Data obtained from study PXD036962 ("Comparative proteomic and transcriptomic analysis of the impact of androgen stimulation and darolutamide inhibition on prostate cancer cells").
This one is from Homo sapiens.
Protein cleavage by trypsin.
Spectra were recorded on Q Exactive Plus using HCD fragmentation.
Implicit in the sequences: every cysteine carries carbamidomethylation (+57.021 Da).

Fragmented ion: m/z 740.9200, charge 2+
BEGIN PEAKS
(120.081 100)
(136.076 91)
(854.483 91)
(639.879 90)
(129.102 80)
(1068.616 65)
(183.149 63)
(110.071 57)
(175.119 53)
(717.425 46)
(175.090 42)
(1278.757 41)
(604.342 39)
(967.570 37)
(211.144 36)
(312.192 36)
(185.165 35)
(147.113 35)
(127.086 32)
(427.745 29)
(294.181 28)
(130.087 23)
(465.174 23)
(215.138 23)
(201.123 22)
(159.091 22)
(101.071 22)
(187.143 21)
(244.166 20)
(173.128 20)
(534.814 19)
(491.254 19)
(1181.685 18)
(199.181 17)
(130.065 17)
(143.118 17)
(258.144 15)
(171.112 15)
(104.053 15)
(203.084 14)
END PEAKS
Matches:
#1 AMPITLHLLQSTR 99%
Modified residues: none
Formula: C65H113N19O18S
Precursor mass error: +1.5 ppm
Bond coverage: 9 of 12
Taxon: Homo sapiens
Observed mass: 1479.825 Da
Annotated peaks: y1+ 175.119; y4+ 491.254; y5+ 604.342; y6+ 717.425; y7+ 854.483; y7++ 427.745; y8+ 967.570; y9+ 1068.616; y9++ 534.814; y10+ 1181.685; y11+ 1278.757; y11++ 639.879; b2+ 203.084; a2+ 175.090; PI-CO internal 183.149; IT-CO internal 187.143; PI internal 211.144; IT internal 215.138; PIT-H2O internal 294.181; PIT internal 312.192; imm. Q 101.071; imm. M 104.053; imm. H 110.071